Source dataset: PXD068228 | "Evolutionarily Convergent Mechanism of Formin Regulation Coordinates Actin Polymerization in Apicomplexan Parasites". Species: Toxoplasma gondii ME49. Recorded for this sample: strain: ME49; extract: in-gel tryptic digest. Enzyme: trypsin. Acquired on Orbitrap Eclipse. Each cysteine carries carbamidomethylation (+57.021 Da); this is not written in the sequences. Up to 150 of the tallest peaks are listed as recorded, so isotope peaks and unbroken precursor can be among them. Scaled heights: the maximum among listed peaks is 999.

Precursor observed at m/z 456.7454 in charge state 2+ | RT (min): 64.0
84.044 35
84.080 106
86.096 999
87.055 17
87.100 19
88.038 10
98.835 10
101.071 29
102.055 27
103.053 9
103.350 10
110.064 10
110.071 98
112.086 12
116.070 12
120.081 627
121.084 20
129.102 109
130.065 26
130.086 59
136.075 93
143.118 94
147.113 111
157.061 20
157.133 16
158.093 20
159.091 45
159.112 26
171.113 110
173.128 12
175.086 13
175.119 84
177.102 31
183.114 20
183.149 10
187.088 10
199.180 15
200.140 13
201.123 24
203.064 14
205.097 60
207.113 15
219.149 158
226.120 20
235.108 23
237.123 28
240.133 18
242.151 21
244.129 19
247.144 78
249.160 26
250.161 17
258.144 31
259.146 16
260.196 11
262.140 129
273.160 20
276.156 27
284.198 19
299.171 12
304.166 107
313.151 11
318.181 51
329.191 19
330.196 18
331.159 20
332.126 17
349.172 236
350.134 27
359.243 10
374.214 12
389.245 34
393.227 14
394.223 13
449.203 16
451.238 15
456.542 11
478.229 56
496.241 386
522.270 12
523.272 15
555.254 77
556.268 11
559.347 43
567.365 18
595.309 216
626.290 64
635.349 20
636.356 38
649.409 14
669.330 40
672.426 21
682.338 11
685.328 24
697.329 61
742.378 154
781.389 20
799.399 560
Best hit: LGFVFSDK (confidence 0.99)
Molecular formula: C44H65N9O12 | Calculated monoisotopic mass: 911.4753 Da | Share of listed intensity explained: 74% | Bond coverage: 7 of 7 | Protein: 26s proteasome regulatory complex subunit, putative (TGME49_238180, S8GGC2) | Protein's organism: Toxoplasma gondii | Order not shown by the fragments: none
Explained peaks:
y1 +K	147.113
y2 +D	262.140
y3 +S	349.172
y4 +F	496.241
y5 +V	595.309
y6 +F	742.378
y7 +G	799.399
b2 +LG	171.113
b3 +F	318.181
y1-H2O	129.102
y1-NH3	130.086
y2-H2O	244.129
y3-H2O	331.159
y4-H2O	478.229
y7-H2O	781.389
a2	143.118
GF-CO internal	177.102
SD internal	203.064
GF internal	205.097
FS-CO internal	207.113
FV-CO internal	219.149
FS internal	235.108
FV internal	247.144
GFV internal	304.166
FSD-H2O internal	332.126
FSD internal	350.134
VFSD internal	449.203
Imm-K-NH3	84.080
Imm-L/I	86.096
Imm-D	88.038
Imm-F	120.081
Imm-L/I 13C	87.100
Imm-F 13C	121.084